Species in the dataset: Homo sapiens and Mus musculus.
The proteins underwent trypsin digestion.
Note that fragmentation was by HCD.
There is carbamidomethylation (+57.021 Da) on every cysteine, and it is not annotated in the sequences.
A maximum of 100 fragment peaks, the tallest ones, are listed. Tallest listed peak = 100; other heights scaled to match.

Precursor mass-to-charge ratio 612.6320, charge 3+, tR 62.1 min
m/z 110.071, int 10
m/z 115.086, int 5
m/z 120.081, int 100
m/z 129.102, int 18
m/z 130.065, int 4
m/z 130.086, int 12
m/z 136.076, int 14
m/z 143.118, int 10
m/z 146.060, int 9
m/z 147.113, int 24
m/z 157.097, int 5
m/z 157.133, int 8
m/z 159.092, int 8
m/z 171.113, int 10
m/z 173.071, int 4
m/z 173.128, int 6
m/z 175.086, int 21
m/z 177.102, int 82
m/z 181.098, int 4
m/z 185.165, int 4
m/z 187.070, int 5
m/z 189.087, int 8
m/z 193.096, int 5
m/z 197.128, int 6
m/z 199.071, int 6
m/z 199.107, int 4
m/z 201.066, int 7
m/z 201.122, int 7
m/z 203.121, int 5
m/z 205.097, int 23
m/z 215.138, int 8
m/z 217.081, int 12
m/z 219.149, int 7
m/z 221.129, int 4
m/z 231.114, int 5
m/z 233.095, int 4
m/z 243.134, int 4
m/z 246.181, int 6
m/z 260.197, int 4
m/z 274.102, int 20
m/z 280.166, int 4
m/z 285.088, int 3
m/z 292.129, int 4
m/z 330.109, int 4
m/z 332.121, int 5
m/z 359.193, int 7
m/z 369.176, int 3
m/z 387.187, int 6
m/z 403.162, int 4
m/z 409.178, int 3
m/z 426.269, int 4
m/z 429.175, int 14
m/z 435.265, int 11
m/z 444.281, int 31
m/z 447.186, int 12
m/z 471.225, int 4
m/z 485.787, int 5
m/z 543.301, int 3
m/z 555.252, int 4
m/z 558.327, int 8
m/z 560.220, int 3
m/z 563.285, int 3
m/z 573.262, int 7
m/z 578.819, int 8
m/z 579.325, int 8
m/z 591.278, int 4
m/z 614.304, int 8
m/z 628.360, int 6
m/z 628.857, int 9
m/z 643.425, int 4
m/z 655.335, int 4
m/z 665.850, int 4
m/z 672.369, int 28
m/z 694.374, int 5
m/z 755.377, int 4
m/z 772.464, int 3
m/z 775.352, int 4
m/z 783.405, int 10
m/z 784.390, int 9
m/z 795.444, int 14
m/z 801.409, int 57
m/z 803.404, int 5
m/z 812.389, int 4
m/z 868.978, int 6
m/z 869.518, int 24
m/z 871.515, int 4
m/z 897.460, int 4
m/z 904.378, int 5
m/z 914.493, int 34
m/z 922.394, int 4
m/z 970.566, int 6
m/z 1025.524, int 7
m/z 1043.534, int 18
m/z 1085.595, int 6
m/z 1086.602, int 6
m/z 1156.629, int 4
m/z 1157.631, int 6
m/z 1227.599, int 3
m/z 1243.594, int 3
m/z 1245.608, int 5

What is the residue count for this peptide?
16 residues in total.

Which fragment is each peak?
- 120.081: imm. F
- 177.102: a2
- 801.409: y7
- 914.493: y8
- 444.281: y4
- 672.369: y6
- 147.113: y1
- 205.097: b2
- 274.102: int. SEG
- 129.102: y1-H2O
- 1043.534: y9
- 130.086: y1-NH3
- 217.081: int. SE
- 171.113: int. GL
- 143.118: int. GL-CO
- 783.405: y7-H2O
- 784.390: y7-NH3
- 189.087: int. SE-CO
- 558.327: y5
- 159.092: imm. W
- 215.138: int. EI-CO
- 614.304: y10-H2O++
- 573.262: b6-H2O
- 201.122: int. TV
- 1025.524: y9-H2O
- 246.181: y2
- 387.187: int. SEGL
- 199.071: int. SE-H2O
- 173.128: int. TV-CO
- 332.121: int. W[+15.9949]E
- 904.378: b8-H2O
- 1245.608: y10
- 187.070: int. EG
- 897.460: y8-NH3
- 199.107: int. PT
- 292.129: b3
- 181.098: int. PT-H2O
- 591.278: b6
- 922.394: b8
- 243.134: int. EI
- 426.269: y4-H2O
- 403.162: b4-H2O
- 655.335: y6-NH3
- 1227.599: y10-H2O
- 563.285: a6

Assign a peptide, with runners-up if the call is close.
GFSEGLW[+15.9949]EIENNPTVK 0.90